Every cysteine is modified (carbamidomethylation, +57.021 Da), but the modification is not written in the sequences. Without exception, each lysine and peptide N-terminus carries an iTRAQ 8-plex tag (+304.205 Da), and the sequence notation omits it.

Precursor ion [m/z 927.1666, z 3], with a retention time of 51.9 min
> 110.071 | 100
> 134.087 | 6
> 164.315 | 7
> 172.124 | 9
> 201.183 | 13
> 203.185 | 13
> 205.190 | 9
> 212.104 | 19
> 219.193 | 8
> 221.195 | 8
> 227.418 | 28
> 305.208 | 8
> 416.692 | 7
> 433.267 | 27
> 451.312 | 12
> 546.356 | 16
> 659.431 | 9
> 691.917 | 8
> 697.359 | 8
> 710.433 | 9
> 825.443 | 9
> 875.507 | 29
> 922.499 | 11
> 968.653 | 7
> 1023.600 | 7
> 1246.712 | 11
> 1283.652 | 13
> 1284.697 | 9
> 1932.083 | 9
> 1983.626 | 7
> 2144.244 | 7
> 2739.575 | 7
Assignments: 110.071 imm(H) | 305.208 tag ion | 433.267 b_1 | 451.312 y_1 | 546.356 b_2 | 659.431 b_3 | 710.433 y_4 | 825.443 y_5 | 875.507 b_5 | 922.499 y_6 | 1246.712 y_9 | 1283.652 b_8
Best match: QLLTDFCTHLPNLPDSTAK
ID confidence: very strong, 99%
Modifications: only the fixed ones | Monoisotopic mass: 2778.4836 Da | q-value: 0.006 | Measured neutral mass: 2778.478 Da | Stretches of unproven order: T4-D5, F6-T8, H9-L10, P11-L13, S16-A18

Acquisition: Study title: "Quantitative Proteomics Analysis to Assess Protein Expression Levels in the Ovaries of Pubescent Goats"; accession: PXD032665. The specimen is from Capra hircus. The sample: strain: Anhui white goat; material: ovary; itraq mix: prepubertal and pubertal ovaries. The digesting enzyme was trypsin. The instrument in this experiment was Q Exactive HF.